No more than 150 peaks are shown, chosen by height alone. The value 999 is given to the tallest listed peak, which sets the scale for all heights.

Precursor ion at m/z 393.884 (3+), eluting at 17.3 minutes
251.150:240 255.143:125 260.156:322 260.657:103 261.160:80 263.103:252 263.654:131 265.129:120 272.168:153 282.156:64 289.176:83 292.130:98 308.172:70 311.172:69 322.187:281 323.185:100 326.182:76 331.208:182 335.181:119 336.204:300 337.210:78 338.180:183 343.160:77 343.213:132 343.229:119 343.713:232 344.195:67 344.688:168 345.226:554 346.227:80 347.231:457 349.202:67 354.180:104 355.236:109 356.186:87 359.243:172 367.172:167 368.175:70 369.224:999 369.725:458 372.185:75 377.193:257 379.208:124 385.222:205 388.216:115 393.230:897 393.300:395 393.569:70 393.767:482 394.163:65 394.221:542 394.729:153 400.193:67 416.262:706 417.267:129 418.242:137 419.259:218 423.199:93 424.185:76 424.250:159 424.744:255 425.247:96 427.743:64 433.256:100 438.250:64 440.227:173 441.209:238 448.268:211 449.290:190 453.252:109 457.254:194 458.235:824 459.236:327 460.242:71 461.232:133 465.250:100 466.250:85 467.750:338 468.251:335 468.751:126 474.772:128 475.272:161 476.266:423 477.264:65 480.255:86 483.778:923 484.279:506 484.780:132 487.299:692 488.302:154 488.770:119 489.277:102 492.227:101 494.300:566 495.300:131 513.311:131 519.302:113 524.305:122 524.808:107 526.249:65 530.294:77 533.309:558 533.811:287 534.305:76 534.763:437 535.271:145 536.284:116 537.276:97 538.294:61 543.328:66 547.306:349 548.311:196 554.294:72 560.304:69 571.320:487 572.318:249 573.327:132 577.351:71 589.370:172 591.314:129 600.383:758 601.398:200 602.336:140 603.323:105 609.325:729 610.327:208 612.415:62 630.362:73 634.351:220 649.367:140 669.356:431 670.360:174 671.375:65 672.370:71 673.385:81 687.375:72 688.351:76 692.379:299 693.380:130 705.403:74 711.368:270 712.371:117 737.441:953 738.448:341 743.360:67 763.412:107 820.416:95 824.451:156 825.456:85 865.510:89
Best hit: NKTNIDFISK - almost certain
Mods: none | Elemental formula: C52H86N14O17 | Share of listed intensity explained: 19% | Bonds covered: 6 of 9 | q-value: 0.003 | Taxon: Myxococcus xanthus | Order taken from the database: K2-T3, I8-K10
Explained peaks:
b3-18	326.182
b3	344.195
y3	347.231
prec-17^3	388.216
b4-18	440.227
b4-17	441.209
b4	458.235
b4 iso1	459.236
b4 iso2	460.242
y4	494.300
y4 iso1	495.300
y9-18^2	524.305
y9-18^2 iso1	524.808
y9^2	533.309
y9^2 iso1	533.811
a5	543.328
b5-17	554.294
b5	571.320
y5-18	591.314
y5	609.325
y5 iso1	610.327
Another precursor seems to contribute: VHVLQDAALGR [z=3] - b3 336.204, y3 345.226, y4 416.262, b4 449.290, y5 487.299, b5 577.351, b6 692.379, b7 763.412

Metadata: The analysed material came from Myxococcus xanthus DK 1622. Sample conditions: strain: DK1622 background; material: cells. Digest: trypsin. Which instrument and fragmentation? Orbitrap Exploris 480 and HCD.